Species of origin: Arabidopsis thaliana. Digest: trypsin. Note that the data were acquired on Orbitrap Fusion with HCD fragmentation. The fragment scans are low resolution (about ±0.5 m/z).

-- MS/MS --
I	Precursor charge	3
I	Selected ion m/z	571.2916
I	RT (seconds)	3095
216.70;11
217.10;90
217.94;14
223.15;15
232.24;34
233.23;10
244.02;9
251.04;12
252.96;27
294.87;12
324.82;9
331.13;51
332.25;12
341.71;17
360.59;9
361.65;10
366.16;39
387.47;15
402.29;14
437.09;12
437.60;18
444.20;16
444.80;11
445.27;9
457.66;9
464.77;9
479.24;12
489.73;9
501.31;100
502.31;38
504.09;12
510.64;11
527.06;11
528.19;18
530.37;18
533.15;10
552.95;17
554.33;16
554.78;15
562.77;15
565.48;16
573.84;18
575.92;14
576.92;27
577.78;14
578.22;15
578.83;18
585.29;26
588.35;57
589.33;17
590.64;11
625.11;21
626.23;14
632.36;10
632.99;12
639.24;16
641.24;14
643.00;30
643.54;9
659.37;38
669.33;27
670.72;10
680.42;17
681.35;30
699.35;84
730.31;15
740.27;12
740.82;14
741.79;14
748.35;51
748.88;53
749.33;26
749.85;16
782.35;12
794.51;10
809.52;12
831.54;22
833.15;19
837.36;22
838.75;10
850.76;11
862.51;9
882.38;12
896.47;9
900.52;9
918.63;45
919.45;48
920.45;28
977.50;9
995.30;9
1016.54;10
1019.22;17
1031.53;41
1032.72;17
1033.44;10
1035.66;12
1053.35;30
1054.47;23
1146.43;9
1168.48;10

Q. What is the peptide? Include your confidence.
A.
* SEVLDHLSGDASGIVGR: 0.99

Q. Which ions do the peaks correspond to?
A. 232.24: y2; 331.13: y3; 444.20: y4; 501.31: y5; 588.35: y6; 659.37: y7; 918.63: y10; 1031.53: y11; 699.35: y14^2; 748.88: y15^2; 217.10: b2; 681.35: b6; 562.77: b11^2; 740.82: b15^2; 502.31: y5+i; 589.33: y6+i; 1032.72: y11+i

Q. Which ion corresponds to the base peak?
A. The peak at m/z 501.31 is assigned to y5, which represents the last 5 residues (GIVGR), charge 1+.

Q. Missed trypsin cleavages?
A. No missed sites.

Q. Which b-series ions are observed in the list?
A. b2, b6, b11 and b15.

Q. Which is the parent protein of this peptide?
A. Bifunctional fucokinase/GDP-fucose pyrophosphorylase (FKGP, Q9LNJ9), residues 360 to 376 (not unique: other genes encoding it, 3).